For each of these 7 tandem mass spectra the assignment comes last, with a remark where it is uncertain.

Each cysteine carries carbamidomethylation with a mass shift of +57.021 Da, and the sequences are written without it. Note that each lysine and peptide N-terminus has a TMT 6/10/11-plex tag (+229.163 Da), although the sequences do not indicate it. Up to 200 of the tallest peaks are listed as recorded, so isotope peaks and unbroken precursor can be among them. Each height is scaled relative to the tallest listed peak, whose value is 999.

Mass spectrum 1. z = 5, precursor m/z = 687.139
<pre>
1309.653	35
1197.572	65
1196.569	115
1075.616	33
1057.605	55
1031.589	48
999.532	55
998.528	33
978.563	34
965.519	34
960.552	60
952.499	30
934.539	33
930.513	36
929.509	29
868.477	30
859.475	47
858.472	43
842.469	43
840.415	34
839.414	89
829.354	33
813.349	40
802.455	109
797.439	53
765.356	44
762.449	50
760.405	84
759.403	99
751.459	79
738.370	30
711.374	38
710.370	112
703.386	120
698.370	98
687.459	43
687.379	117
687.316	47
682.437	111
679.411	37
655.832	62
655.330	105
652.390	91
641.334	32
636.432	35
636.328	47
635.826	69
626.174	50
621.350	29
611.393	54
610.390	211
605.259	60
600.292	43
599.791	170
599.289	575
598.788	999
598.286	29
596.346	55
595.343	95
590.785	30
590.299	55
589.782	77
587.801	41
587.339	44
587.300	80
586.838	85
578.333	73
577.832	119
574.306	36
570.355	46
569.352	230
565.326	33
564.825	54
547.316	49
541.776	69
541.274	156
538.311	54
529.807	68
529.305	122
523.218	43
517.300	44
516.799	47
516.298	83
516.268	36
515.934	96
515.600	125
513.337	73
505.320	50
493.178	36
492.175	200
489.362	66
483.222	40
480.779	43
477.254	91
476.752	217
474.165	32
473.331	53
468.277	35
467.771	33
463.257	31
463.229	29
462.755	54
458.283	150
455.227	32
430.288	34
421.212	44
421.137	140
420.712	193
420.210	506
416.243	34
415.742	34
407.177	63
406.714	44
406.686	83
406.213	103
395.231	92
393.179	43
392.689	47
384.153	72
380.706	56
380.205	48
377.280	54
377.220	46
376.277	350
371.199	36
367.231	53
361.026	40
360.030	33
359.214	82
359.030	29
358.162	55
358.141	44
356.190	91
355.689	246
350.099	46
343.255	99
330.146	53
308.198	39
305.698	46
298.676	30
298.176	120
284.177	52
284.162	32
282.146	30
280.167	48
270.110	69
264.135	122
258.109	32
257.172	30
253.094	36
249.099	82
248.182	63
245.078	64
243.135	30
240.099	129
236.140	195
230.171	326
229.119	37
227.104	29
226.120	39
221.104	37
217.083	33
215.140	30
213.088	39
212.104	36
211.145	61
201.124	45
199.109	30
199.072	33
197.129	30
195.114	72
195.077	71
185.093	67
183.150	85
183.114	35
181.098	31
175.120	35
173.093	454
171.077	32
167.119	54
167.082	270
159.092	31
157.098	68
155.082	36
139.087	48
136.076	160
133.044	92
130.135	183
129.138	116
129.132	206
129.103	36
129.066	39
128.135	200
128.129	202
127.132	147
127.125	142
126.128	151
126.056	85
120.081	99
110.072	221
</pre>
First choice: EVHDELEDLPSPPPPLS(ph)PPPTTS(ph)PHK
How sure: possible, 45%
Alternative assignments: EVHDELEDLPS(ph)PPPPLSPPPTTS(ph)PHK (unlikely, 20%); EVHDELEDLPSPPPPLS(ph)PPPT(ph)TSPHK (unlikely, 15%); EVHDELEDLPSPPPPLS(ph)PPPTT(ph)SPHK (unlikely, 10%)
Peak identities for the first candidate: {"598.79": "b8^2", "599.29": "b8^2+i", "420.21": "b5^2", "376.28": "y1", "230.17": "cleaved tag", "167.08": "internal PS-H2O", "355.69": "b4^2", "110.07": "imm H", "476.75": "b6^2", "610.39": "y3", "129.13": "tag reporter", "128.13": "tag reporter", "128.14": "tag reporter", "420.71": "b5^2+i", "130.14": "tag reporter", "599.79": "b8^2+2i", "541.27": "b7^2", "126.13": "tag reporter", "458.28": "b2", "127.13": "tag reporter", "127.13": "tag reporter", "264.14": "internal PSP-H2O", "298.18": "b3^2", "129.14": "tag reporter", "1196.57": "b8", "710.37": "b4", "655.33": "b9^2", "595.34": "b3", "395.23": "internal LPSP", "356.19": "b4^2+i", "477.25": "b6^2+i", "839.41": "b5", "586.84": "y9-H3PO4^2", "183.15": "internal LP-CO", "359.21": "b1", "587.30": "y8^2", "589.78": "b8-H2O^2", "513.34": "y2", "195.11": "internal PP", "635.83": "y9^2", "541.78": "b7^2+i", "157.10": "internal PS-CO", "185.09": "internal PS", "1197.57": "b8+i", "245.08": "internal DE", "655.83": "b9^2+i", "211.15": "internal LP", "358.16": "internal DEL", "596.35": "b3+i", "167.12": "internal PP-CO", "611.39": "y3+i", "377.28": "y1+i", "538.31": "y8-H3PO4^2", "636.33": "y9^2+i", "305.70": "y3^2", "201.12": "internal DL-CO", "421.21": "b5^2+2i", "587.34": "y9-H3PO4^2+i", "600.29": "b8^2+3i", "587.80": "y8^2+i", "308.20": "internal PPL", "711.37": "b4+i", "679.41": "y4-H3PO4", "229.12": "internal DL", "253.09": "internal HD", "1309.65": "b9", "430.29": "a2", "840.42": "b5+i", "978.56": "y7-H3PO4", "217.08": "internal DE-CO", "1075.62": "y8-H3PO4", "181.10": "internal PT-H2O", "215.14": "internal EL-CO", "738.37": "b11-H2O^2", "257.17": "y2^2", "282.15": "internal PSP", "952.50": "b6", "199.11": "internal PT", "243.14": "internal EL", "298.68": "b3^2+i"}

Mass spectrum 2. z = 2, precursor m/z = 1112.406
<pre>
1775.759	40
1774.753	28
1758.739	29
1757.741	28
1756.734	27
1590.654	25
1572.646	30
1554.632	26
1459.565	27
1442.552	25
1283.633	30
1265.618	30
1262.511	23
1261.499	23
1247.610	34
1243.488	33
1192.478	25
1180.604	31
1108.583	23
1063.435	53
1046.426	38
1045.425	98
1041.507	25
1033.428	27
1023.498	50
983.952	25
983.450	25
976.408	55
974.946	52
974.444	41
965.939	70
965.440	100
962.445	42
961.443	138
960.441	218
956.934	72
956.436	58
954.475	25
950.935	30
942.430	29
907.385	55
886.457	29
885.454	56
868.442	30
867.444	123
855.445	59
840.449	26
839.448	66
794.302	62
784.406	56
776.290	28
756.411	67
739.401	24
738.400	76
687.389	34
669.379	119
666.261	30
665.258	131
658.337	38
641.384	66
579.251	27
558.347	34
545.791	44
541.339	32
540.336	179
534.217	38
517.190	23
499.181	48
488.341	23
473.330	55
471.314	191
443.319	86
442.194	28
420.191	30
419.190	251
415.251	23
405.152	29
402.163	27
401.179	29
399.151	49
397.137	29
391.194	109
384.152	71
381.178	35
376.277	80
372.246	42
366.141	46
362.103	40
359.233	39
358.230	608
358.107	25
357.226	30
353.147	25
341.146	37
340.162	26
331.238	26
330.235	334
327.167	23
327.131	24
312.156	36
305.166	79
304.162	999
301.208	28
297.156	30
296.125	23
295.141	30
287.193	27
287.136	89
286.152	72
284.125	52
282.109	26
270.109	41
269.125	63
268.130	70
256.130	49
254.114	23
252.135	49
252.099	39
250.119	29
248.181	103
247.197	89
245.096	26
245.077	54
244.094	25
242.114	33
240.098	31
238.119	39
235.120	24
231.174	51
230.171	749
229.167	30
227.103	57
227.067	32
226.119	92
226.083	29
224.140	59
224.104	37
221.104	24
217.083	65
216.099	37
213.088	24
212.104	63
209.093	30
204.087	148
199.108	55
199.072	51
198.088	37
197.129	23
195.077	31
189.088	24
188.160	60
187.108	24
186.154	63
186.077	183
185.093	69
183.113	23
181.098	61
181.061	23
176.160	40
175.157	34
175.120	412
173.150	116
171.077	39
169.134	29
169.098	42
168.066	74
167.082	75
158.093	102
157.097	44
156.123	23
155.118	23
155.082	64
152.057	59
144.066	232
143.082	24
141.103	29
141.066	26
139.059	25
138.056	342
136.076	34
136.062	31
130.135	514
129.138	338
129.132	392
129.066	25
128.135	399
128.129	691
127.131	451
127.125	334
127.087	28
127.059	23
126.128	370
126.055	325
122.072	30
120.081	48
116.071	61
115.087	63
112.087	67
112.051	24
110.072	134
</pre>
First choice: QLSES(ph)ES(ph)S(ph)LEMDDER
How sure: probable, 85%
Alternative assignments: QLS(ph)ESES(ph)S(ph)LEMDDER (unlikely, 10%)
Peak identities for the first candidate: {"304.16": "y2", "230.17": "cleaved tag", "128.13": "tag reporter", "358.23": "b1", "130.14": "tag reporter", "127.13": "tag reporter", "175.12": "y1", "128.14": "tag reporter", "129.13": "tag reporter", "126.13": "tag reporter", "129.14": "tag reporter", "127.13": "tag reporter", "330.24": "a1", "419.19": "y3", "471.31": "b2", "540.34": "b3-H2O", "665.26": "y5", "669.38": "b4-H2O", "158.09": "y1-NH3", "287.14": "y2-NH3", "443.32": "a2", "305.17": "y2+i", "286.15": "y2-H2O", "756.41": "b5-H3PO4", "112.09": "imm R-NH3", "217.08": "internal SE", "794.30": "y6", "885.45": "b6-H3PO4", "907.39": "y7", "976.41": "y8-H3PO4", "245.08": "internal DE", "231.17": "cleaved tag+i", "199.07": "internal SE-H2O", "362.10": "internal MDD", "359.23": "b1+i", "534.22": "y4", "687.39": "b4", "558.35": "b3", "541.34": "b3-H2O+i", "227.07": "internal DE-H2O", "666.26": "y5+i", "420.19": "y3+i", "886.46": "b6-H3PO4+i", "401.18": "y3-H2O", "776.29": "y6-H2O", "402.16": "y3-NH3", "331.24": "a1+i", "189.09": "internal SE-CO", "517.19": "y4-NH3"}

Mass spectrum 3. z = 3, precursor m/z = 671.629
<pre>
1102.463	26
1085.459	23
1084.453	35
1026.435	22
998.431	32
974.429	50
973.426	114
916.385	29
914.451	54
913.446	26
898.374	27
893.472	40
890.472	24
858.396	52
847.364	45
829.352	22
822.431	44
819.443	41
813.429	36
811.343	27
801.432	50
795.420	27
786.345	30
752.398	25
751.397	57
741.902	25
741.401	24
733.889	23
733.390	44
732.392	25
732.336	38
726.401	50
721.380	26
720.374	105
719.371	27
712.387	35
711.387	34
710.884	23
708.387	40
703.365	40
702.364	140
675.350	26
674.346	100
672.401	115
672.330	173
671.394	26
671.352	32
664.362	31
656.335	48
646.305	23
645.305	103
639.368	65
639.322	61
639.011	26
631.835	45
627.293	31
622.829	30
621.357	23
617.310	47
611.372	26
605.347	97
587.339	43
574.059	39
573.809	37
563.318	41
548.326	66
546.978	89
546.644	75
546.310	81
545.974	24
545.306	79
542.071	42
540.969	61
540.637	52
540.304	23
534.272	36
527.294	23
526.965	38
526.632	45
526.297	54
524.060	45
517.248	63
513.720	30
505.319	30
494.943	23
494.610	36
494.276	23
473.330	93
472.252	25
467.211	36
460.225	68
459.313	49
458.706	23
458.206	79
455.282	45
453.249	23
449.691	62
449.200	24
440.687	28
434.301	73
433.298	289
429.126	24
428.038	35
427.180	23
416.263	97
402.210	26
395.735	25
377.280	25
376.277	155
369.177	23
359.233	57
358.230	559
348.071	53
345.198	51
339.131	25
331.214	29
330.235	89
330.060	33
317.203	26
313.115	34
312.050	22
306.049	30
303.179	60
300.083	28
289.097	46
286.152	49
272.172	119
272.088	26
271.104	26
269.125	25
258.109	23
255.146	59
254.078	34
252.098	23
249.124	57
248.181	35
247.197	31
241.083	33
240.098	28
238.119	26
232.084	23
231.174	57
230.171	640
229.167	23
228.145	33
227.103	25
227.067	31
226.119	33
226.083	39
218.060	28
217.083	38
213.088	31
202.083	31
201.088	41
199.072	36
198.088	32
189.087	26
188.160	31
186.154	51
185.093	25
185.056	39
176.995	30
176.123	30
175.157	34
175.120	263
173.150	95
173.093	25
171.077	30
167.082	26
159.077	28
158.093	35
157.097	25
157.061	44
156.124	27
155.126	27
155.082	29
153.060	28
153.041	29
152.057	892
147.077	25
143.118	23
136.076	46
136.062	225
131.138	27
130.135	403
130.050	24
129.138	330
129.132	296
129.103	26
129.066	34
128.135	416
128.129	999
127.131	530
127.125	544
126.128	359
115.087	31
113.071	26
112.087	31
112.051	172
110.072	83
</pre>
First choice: QPPSSSEDS(ph)DEELQR
How sure: confident, 99%
Peak identities: {"128.13": "tag reporter", "230.17": "cleaved tag", "358.23": "b1", "127.13": "tag reporter", "127.13": "tag reporter", "128.14": "tag reporter", "130.14": "tag reporter", "126.13": "tag reporter", "129.14": "tag reporter", "129.13": "tag reporter", "175.12": "y1", "973.43": "y8-H3PO4", "674.35": "y5", "416.26": "y3", "330.24": "a1", "545.31": "y4", "639.37": "b4", "303.18": "y2", "359.23": "b1+i", "231.17": "cleaved tag+i", "858.40": "y7-H3PO4", "726.40": "b5", "974.43": "y8-H3PO4+i", "286.15": "y2-NH3", "656.34": "y5-H2O", "455.28": "b2", "708.39": "b5-H2O", "813.43": "b6", "158.09": "y1-NH3", "112.09": "imm R-NH3", "176.12": "y1+i", "795.42": "b6-H2O", "131.14": "tag reporter", "1102.46": "y9-H3PO4", "611.37": "a4", "675.35": "y5+i", "369.18": "internal PPSS", "527.29": "y4-H2O", "621.36": "b4-H2O"}

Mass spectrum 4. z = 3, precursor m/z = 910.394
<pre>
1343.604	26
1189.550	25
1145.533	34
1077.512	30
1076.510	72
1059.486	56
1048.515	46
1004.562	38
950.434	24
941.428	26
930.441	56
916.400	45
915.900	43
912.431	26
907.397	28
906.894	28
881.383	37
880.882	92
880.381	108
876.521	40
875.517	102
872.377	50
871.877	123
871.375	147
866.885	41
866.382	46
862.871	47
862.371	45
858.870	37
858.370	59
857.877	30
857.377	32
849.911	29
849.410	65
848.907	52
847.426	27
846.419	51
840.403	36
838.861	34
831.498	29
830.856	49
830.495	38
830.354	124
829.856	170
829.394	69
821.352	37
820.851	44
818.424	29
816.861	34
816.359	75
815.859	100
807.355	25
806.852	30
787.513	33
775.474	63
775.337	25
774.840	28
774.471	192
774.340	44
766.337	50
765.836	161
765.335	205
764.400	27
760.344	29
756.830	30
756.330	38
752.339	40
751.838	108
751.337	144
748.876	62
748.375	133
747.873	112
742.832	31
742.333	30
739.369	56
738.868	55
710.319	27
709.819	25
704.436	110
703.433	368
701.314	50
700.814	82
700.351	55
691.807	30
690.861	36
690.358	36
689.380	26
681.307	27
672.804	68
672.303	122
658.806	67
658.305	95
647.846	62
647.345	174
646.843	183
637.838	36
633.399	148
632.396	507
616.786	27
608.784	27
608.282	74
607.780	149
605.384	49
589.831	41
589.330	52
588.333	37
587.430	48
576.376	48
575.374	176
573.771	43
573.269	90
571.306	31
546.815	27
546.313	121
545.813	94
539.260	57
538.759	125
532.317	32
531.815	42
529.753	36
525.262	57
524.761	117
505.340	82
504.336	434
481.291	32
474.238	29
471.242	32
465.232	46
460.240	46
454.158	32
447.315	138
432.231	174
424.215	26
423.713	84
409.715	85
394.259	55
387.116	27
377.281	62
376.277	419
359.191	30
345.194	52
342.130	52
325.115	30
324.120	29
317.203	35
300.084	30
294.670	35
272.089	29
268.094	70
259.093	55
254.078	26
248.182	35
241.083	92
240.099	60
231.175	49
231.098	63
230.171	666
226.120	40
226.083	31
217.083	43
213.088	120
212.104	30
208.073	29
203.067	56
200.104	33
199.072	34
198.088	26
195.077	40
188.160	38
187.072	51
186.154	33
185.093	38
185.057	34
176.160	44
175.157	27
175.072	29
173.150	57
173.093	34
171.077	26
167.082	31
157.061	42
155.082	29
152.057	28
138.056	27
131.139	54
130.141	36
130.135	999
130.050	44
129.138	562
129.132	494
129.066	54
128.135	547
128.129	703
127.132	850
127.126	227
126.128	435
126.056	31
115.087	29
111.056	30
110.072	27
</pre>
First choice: SDREETES(ph)S(ph)EGEETAAGAGAK
How sure: probable, 85%
Alternative assignments: SDREETES(ph)SEGEET(ph)AAGAGAK (unlikely, 10%); SDREET(ph)ESS(ph)EGEETAAGAGAK (unlikely, 5%)
Peak identities for the first candidate: {"130.14": "tag reporter", "127.13": "tag reporter", "128.13": "tag reporter", "230.17": "cleaved tag", "129.14": "tag reporter", "128.14": "tag reporter", "632.40": "y5", "129.13": "tag reporter", "126.13": "tag reporter", "504.34": "y3", "376.28": "y1", "703.43": "y6", "127.13": "tag reporter", "774.47": "y7", "575.37": "y4", "432.23": "b2", "633.40": "y5+i", "447.32": "y2", "538.76": "b7^2", "704.44": "y6+i", "875.52": "y8", "573.27": "b8-H3PO4^2", "423.71": "b5^2", "505.34": "y3+i", "1076.51": "b7", "829.39": "b5-NH3", "775.47": "y7+i", "377.28": "y1+i", "539.26": "b7^2+i", "930.44": "b6-NH3", "1059.49": "b7-NH3", "700.35": "b4-NH3", "131.14": "tag reporter", "846.42": "b5", "231.18": "cleaved tag+i", "576.38": "y4+i", "1048.52": "a7", "465.23": "b6-H2O^2", "573.77": "b8-H3PO4^2+i", "876.52": "y8+i", "1004.56": "y9", "588.33": "b3", "529.75": "b7-H2O^2", "130.14": "tag reporter", "317.20": "b1", "294.67": "b3^2", "1145.53": "b8-H3PO4", "200.10": "internal AAG", "571.31": "b3-NH3", "1077.51": "b7+i", "359.19": "b4^2", "818.42": "a5", "474.24": "b6^2", "847.43": "b5+i", "424.22": "b5^2+i"}

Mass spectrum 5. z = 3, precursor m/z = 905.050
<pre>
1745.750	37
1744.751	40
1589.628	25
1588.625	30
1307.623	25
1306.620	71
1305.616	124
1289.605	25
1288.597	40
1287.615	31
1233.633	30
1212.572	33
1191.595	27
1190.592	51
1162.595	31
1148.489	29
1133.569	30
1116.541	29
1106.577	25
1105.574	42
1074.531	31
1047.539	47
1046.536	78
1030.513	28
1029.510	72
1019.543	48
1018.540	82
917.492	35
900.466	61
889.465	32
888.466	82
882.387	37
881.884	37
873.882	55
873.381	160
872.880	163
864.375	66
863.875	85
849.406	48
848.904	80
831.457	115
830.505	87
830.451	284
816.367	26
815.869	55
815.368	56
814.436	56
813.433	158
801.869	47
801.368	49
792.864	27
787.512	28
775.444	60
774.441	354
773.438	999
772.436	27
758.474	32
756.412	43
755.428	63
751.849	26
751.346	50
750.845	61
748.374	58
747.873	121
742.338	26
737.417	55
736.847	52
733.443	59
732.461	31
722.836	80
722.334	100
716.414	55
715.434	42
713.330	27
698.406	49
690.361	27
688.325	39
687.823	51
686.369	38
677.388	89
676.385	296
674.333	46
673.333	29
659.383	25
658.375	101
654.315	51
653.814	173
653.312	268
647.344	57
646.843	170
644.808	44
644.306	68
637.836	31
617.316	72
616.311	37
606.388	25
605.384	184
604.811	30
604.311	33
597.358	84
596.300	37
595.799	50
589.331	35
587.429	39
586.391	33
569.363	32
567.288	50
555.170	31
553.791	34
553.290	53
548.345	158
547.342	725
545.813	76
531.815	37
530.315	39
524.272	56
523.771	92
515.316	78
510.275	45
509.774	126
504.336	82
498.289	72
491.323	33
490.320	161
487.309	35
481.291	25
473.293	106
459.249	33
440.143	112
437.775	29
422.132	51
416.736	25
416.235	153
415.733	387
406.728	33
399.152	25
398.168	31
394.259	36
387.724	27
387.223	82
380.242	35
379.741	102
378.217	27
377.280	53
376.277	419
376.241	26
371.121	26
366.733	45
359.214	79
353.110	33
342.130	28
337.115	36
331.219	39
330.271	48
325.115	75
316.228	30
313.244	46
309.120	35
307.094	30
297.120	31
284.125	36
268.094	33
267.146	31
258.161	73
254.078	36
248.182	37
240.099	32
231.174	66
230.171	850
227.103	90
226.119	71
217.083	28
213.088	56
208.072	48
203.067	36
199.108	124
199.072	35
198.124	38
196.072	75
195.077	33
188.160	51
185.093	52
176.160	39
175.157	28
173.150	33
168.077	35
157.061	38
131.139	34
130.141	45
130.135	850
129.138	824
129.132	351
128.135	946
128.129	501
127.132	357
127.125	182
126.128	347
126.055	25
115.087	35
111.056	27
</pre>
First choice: ERVTDSESGDS(ph)S(ph)GEDPEGNK
How sure: confident, 99%
Peak identities: {"773.44": "y5", "128.14": "tag reporter", "130.14": "tag reporter", "230.17": "cleaved tag", "129.14": "tag reporter", "547.34": "y3", "128.13": "tag reporter", "376.28": "y1", "415.73": "b5^2", "127.13": "tag reporter", "774.44": "y5+i", "129.13": "tag reporter", "126.13": "tag reporter", "676.39": "y4", "653.31": "b10^2", "127.13": "tag reporter", "653.81": "b10^2+i", "490.32": "y2", "813.43": "b5-NH3", "548.35": "y3+i", "416.24": "b5^2+i", "1305.62": "b10", "199.11": "internal PE-CO", "473.29": "y2-NH3", "658.38": "y4-H2O", "523.77": "b7^2", "227.10": "internal PE", "677.39": "y4+i", "597.36": "b3-NH3", "387.22": "y5^2", "888.47": "y6", "1018.54": "a7", "359.21": "b1", "515.32": "b2", "1046.54": "b7", "258.16": "b2^2", "1029.51": "b7-NH3", "498.29": "b2-NH3", "1306.62": "b10+i", "644.31": "b10-H2O^2", "231.17": "cleaved tag+i", "755.43": "y5-H2O", "900.47": "b6-NH3", "775.44": "y5+2i", "814.44": "b5-NH3+i", "524.27": "b7^2+i", "213.09": "internal DP", "377.28": "y1+i", "185.09": "internal DP-CO", "654.32": "b10^2+2i", "687.82": "b11-H3PO4^2", "1190.59": "b9", "567.29": "b8^2", "595.80": "b9^2", "698.41": "b4-NH3", "1019.54": "a7+i", "1047.54": "b7+i", "130.14": "tag reporter", "644.81": "b10-H2O^2+i", "756.41": "y5-NH3", "1105.57": "a8", "715.43": "b4", "1288.60": "b10-NH3", "331.22": "a1", "688.33": "b11-H3PO4^2+i", "530.32": "y3-NH3", "596.30": "b9^2+i", "284.13": "internal PEG", "203.07": "internal DS", "917.49": "b6", "199.07": "internal TD-H2O", "131.14": "tag reporter", "491.32": "y2+i", "586.39": "a3", "406.73": "b5-H2O^2", "459.25": "b6^2", "889.47": "y6+i", "1162.60": "a9", "398.17": "internal PEGN", "1074.53": "y8", "1287.62": "b10-H2O", "1133.57": "b8", "1116.54": "b8-NH3", "1030.51": "b7-NH3+i", "217.08": "internal TD", "342.13": "internal EDP", "378.22": "y5-H2O^2", "387.72": "y5^2+i", "1191.60": "b9+i", "1106.58": "a8+i", "1307.62": "b10+2i", "659.38": "y4-H2O+i", "399.15": "internal GEDP", "1289.61": "b10-NH3+i", "416.74": "b5^2+2i"}

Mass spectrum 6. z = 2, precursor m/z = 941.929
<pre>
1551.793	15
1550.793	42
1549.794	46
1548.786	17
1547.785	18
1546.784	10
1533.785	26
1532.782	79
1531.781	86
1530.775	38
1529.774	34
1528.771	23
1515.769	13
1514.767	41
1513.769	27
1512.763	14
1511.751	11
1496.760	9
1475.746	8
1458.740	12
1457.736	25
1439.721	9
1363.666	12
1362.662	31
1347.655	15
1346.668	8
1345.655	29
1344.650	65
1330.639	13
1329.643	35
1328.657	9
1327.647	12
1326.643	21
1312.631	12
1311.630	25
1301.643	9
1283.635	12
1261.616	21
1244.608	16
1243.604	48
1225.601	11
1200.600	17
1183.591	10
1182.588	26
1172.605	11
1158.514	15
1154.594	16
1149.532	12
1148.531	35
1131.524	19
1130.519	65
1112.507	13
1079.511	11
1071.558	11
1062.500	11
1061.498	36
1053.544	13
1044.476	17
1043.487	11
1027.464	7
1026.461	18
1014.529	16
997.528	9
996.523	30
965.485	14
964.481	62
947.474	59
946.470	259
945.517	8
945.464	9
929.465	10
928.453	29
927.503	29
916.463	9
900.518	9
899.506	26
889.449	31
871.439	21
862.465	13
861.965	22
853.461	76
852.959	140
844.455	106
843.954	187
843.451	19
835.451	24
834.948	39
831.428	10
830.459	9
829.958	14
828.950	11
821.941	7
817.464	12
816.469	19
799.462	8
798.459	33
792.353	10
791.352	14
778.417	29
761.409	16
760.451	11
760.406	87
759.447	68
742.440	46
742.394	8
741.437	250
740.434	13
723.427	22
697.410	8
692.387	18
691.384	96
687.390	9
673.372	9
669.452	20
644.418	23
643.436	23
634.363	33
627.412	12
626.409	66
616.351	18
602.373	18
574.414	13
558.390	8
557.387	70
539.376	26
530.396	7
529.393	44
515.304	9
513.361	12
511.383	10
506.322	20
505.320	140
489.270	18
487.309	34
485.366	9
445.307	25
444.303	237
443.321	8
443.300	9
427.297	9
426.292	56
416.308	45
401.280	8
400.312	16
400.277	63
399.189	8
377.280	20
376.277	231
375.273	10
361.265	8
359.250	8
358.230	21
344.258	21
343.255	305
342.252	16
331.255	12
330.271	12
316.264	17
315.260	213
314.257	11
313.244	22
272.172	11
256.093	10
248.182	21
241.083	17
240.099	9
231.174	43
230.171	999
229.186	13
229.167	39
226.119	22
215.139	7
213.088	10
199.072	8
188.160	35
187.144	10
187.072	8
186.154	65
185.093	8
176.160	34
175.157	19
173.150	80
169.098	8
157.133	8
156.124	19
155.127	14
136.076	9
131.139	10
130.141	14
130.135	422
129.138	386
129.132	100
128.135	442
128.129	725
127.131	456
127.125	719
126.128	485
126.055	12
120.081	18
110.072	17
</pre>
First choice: LTLS(ph)DGES(ph)GEEK
How sure: probable, 90%
Alternative assignments: LT(ph)LSDGES(ph)GEEK (unlikely, 10%)
Peak identities for the first candidate: {"230.17": "cleaved tag", "128.13": "tag reporter", "127.13": "tag reporter", "126.13": "tag reporter", "127.13": "tag reporter", "128.14": "tag reporter", "130.14": "tag reporter", "129.14": "tag reporter", "343.26": "b1", "946.47": "y7-H3PO4", "741.44": "b5-H3PO4", "444.30": "b2", "376.28": "y1", "315.26": "a1", "505.32": "y2", "129.13": "tag reporter", "691.38": "y4", "760.41": "y5-H3PO4", "557.39": "b3", "626.41": "b4-H3PO4", "947.47": "y7-H3PO4+i", "426.29": "b2-H2O", "742.44": "b5-H3PO4+i", "416.31": "a2", "529.39": "a3", "231.17": "cleaved tag+i", "1061.50": "y8-H3PO4", "487.31": "y2-H2O", "798.46": "b6-H3PO4", "634.36": "y3", "889.45": "y6-H3PO4", "927.50": "b7-H3PO4", "539.38": "b3-H2O", "445.31": "b2+i", "344.26": "b1+i", "377.28": "y1+i", "506.32": "y2+i", "616.35": "y3-H2O", "692.39": "y4+i", "316.26": "a1+i", "761.41": "y5-H3PO4+i", "130.14": "tag reporter", "627.41": "b4-H3PO4+i", "1062.50": "y8-H3PO4+i", "131.14": "tag reporter", "187.14": "internal TL-CO", "673.37": "y4-H2O", "427.30": "b2-H2O+i", "359.25": "y1-NH3", "187.07": "internal GE", "799.46": "b6-H3PO4+i", "558.39": "b3+i", "215.14": "internal TL", "530.40": "a3+i"}

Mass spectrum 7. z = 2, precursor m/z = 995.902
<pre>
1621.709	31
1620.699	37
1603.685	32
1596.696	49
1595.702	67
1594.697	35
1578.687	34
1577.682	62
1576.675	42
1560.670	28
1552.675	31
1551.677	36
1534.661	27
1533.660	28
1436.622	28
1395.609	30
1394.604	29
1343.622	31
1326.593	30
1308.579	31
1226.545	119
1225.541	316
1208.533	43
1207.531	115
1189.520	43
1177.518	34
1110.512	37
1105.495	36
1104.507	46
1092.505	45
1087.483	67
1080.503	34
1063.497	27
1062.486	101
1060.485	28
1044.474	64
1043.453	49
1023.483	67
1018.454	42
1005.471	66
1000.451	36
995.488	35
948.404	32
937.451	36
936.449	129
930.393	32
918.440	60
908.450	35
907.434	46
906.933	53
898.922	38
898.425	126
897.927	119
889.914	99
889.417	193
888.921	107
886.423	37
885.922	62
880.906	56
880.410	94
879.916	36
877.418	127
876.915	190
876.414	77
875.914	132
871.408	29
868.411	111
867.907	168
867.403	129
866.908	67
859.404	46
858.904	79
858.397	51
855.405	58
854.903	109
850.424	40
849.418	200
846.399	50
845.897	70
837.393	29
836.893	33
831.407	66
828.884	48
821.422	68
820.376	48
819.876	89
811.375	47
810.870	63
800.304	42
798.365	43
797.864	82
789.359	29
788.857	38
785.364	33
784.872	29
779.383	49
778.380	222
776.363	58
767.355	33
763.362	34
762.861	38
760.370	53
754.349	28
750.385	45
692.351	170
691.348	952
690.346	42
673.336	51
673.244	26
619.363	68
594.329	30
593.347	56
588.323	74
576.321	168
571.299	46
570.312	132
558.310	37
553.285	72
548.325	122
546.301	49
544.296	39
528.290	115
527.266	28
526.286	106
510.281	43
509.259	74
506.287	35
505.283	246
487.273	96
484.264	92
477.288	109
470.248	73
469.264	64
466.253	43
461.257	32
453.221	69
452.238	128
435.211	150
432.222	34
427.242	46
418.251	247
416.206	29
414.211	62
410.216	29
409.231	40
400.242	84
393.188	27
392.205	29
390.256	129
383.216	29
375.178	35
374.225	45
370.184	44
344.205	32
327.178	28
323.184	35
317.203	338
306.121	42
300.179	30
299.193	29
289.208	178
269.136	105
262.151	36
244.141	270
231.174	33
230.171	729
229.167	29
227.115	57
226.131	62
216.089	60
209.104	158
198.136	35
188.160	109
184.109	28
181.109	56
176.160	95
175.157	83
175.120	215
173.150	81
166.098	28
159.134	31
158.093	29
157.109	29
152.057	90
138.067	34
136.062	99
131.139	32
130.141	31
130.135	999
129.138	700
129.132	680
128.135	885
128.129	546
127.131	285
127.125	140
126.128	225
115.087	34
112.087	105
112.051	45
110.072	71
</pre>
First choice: STSADSASSSDTS(ph)RS(ph)R
How sure: possible, 55%
Alternative assignments: STSADSASSS(ph)DTSRS(ph)R (unlikely, 30%); STSADSASSSDT(ph)SRS(ph)R (unlikely, 10%)
Peak identities for the first candidate: {"130.14": "tag reporter", "691.35": "b5", "128.14": "tag reporter", "230.17": "cleaved tag", "129.14": "tag reporter", "129.13": "tag reporter", "128.13": "tag reporter", "317.20": "b1", "1225.54": "b11", "127.13": "tag reporter", "244.14": "y2-H3PO4", "418.25": "b2", "505.28": "b3", "126.13": "tag reporter", "778.38": "b6", "175.12": "y1", "849.42": "b7", "289.21": "a1", "692.35": "b5+i", "576.32": "b4", "127.13": "tag reporter", "936.45": "b8", "390.26": "a2", "548.33": "a4", "1226.55": "b11+i", "1207.53": "b11-H2O", "477.29": "a3", "112.09": "imm R-NH3", "487.27": "b3-H2O", "400.24": "b2-H2O", "821.42": "a7", "1023.48": "b9", "831.41": "b7-H2O", "1005.47": "b9-H2O", "918.44": "b8-H2O", "776.36": "b14-H3PO4^2", "760.37": "b6-H2O", "673.34": "b5-H2O", "779.38": "b6+i", "750.39": "a6", "1092.51": "b10-H2O", "1208.53": "b11-H2O+i", "850.42": "b7+i", "1110.51": "b10", "558.31": "b4-H2O", "937.45": "b8+i", "908.45": "a8", "506.29": "b3+i", "995.49": "a9", "231.17": "cleaved tag+i", "131.14": "tag reporter", "1308.58": "b12-H2O", "130.14": "tag reporter", "1395.61": "b13-H3PO4", "1326.59": "b12", "157.11": "y1-H2O", "158.09": "y1-NH3"}

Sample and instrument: Sample origin: Mus musculus.